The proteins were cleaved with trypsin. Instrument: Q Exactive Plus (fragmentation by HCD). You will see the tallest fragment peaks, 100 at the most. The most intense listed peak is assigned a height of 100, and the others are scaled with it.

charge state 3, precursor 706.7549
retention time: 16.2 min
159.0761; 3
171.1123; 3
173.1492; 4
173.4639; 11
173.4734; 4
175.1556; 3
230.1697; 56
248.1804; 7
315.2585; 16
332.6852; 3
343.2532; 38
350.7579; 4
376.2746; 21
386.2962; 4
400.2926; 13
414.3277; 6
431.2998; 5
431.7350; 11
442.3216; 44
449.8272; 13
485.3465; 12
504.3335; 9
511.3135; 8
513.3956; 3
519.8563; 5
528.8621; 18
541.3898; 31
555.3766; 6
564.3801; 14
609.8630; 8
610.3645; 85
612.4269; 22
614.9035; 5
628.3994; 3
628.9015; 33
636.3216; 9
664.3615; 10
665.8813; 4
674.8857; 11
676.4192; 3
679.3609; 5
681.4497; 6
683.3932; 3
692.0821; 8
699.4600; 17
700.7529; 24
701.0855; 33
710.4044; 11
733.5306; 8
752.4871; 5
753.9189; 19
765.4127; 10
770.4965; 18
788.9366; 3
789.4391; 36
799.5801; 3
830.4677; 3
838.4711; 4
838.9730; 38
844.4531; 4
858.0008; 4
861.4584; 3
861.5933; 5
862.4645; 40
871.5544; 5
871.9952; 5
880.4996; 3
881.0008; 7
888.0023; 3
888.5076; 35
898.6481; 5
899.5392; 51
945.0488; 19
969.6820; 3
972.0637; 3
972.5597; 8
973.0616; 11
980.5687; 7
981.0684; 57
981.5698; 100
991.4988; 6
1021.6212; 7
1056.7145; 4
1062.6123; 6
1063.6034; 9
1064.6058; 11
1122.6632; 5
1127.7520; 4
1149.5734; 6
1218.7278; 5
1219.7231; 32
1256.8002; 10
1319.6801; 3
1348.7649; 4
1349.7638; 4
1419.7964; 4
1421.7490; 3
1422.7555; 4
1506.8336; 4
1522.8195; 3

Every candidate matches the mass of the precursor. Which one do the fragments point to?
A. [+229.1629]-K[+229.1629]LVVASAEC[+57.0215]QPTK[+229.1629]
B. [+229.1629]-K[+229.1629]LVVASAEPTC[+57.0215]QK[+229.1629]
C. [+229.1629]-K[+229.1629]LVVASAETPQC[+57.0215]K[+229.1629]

Candidate B, [+229.1629]-K[+229.1629]LVVASAEPTC[+57.0215]QK[+229.1629]. Matched b and y ions: 20 for A, 24 for B and 22 for C.

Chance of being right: 95%
Peak assignments: 230.1697 (cleaved tag); 862.4645 (y_5); 701.0855 (precursor-NH3+++); 628.9015 (b_8++); 700.7529 (precursor-H2O+++); 376.2746 (y_1); 528.8621 (b_6++); 564.3801 (b_7++); 400.2926 (b_3++); 449.8272 (b_4++); 485.3465 (b_5++); 431.7350 (y_5++); 1256.8002 (b_8); 664.3615 (y_3); 765.4127 (y_4); 504.3335 (y_2); 555.3766 (b_7-H2O++); 1149.5734 (y_8); 991.4988 (y_6); 871.9952 (b_12++); 898.6481 (b_4); 519.8563 (b_6-H2O++); 844.4531 (y_5-H2O); 350.7579 (b_2++); 1127.7520 (b_7); 1056.7145 (b_6); 969.6820 (b_5); 332.6852 (y_3++); 799.5801 (b_3); 1319.6801 (y_10)